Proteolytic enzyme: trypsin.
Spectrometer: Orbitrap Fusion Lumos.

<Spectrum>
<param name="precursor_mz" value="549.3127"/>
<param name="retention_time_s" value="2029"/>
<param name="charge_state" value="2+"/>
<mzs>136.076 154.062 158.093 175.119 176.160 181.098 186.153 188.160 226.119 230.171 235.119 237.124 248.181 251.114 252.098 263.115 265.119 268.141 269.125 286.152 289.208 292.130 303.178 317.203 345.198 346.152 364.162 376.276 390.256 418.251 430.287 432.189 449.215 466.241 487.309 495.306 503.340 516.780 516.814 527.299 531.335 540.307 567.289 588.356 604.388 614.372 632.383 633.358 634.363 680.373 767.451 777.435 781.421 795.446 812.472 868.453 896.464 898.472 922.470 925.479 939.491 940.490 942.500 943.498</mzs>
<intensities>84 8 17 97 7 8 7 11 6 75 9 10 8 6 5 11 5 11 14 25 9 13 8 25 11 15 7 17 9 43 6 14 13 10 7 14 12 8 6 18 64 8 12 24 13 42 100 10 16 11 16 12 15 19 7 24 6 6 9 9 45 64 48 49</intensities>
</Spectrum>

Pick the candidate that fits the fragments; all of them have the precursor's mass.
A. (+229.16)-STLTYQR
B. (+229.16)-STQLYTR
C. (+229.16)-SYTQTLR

Choice A, (+229.16)-STLTYQR.

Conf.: 0.99
Assigned peaks: b4 632.383 | y1 175.119 | immonium Y 136.076 | intact tag 230.171 | b3 531.335 | b2 418.251 | b4-H2O 614.372 | y2-NH3 286.152 | b1 317.203 | b5 795.446 | y1-NH3 158.093 | a5 767.451 | y6 781.421 | a4 604.388 | y3-NH3 449.215 | internal YQ 292.130 | a3 503.340 | y4 567.289 | b5-H2O 777.435 | y5 680.373 | internal TY-CO 237.124 | y3 466.241 | a1 289.208 | a2 390.256 | y2 303.178 | p-H2O++ 540.307 | internal TY 265.119